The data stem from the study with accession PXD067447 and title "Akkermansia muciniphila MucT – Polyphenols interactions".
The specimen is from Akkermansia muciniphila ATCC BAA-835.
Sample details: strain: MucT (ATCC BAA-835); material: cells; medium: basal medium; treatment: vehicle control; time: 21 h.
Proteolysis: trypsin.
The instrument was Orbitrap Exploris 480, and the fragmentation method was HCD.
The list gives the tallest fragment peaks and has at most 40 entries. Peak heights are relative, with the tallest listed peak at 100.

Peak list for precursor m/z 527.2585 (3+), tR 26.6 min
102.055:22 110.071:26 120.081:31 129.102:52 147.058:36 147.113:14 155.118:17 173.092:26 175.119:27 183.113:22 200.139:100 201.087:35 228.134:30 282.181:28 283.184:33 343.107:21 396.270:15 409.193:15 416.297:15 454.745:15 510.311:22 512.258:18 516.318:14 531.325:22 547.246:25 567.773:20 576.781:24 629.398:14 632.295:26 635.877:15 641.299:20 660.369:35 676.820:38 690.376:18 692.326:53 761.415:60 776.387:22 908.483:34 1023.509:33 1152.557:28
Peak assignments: [(102.055, "E immonium"), (120.081, "F immonium"), (173.092, "int(AE-CO)"), (175.119, "y1"), (200.139, "a2"), (201.087, "int(AE)"), (228.134, "b2"), (416.297, "y3"), (454.745, "y7²⁺"), (512.258, "y8²⁺"), (531.325, "y4"), (567.773, "y9-H2O²⁺"), (576.781, "y9²⁺"), (632.295, "y10-H2O²⁺"), (641.299, "y10²⁺"), (660.369, "y5"), (676.820, "y11²⁺"), (761.415, "y6"), (908.483, "y7"), (1023.509, "y8"), (1152.557, "y9")]
Candidate: NLAEEDFTEDLKR
Match confidence: very high
Chemical formula: C67H106N18O26 | Calculated monoisotopic mass: 1578.7526 Da | Precursor mass error: +0.7 ppm | Share of listed intensity explained: 59% | Backbone bonds with an ion: 10 of 12 | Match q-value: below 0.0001 | Species: Akkermansia muciniphila | Measured neutral mass: 1578.754 Da | Order not shown by the fragments: N1-L2, L11-K12